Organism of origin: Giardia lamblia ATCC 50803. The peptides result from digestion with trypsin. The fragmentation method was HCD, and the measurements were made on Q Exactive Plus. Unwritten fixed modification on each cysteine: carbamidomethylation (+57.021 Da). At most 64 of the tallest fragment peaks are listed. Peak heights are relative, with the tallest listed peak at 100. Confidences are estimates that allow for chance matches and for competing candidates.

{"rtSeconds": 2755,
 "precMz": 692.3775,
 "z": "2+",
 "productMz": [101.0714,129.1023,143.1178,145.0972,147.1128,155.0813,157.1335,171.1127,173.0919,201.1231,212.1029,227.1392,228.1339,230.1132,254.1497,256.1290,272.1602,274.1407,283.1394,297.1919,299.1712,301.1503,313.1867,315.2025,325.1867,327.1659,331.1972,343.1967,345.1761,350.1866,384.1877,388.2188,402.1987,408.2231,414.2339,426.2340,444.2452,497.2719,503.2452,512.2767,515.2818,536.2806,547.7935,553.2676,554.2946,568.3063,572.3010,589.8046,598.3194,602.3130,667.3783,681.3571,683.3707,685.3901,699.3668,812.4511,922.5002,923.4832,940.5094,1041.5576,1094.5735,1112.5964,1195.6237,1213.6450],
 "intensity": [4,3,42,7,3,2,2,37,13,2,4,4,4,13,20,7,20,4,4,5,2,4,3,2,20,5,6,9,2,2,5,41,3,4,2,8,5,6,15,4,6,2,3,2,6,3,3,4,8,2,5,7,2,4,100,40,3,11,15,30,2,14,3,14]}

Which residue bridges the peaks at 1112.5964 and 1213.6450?
Observed difference: 101.0486. Matching residue: threonine (T). Residue mass: 101.0477.

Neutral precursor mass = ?
Subtract 1.00728 from the m/z and multiply the result by 2: 1382.740 Da.

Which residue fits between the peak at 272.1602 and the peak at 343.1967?
Peak-to-peak difference 71.0365; matches alanine (A), residue mass 71.0371.

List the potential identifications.
- AVTATQLPVDGPSK 0.99

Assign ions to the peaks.
147.1128 -> y1, 331.1972 -> y3, 388.2188 -> y4, 503.2452 -> y5, 602.3130 -> y6, 699.3668 -> y7, 350.1866 -> y7 2+, 812.4511 -> y8, 940.5094 -> y9, 1041.5576 -> y10, 1112.5964 -> y11, 1213.6450 -> y12, 171.1127 -> b2, 272.1602 -> b3, 343.1967 -> b4, 444.2452 -> b5, 572.3010 -> b6, 685.3901 -> b7, 129.1023 -> y1-H2O, 313.1867 -> y3-H2O, 681.3571 -> y7-H2O, 922.5002 -> y9-H2O, 923.4832 -> y9-NH3, 512.2767 -> y10-H2O 2+, 1094.5735 -> y11-H2O, 547.7935 -> y11-H2O 2+, 1195.6237 -> y12-H2O, 598.3194 -> y12-H2O 2+, 254.1497 -> b3-H2O, 325.1867 -> b4-H2O, 426.2340 -> b5-H2O, 554.2946 -> b6-H2O, 667.3783 -> b7-H2O, 143.1178 -> a2, 315.2025 -> a4, 683.3707 -> parent-H2O 2+, 145.0972 -> internal TA-CO, 155.0813 -> internal GP, 173.0919 -> internal TA, 201.1231 -> internal VT, 212.1029 -> internal TQ-H2O, 230.1132 -> internal TQ, 256.1290 -> internal TAT-H2O, 274.1407 -> internal TAT, 283.1394 -> internal ATQ-H2O, 301.1503 -> internal ATQ, 402.1987 -> internal TATQ, 414.2339 -> internal ATQL, 101.0714 -> Imm-Q

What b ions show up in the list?
b2, b3, b4, b5, b6 and b7.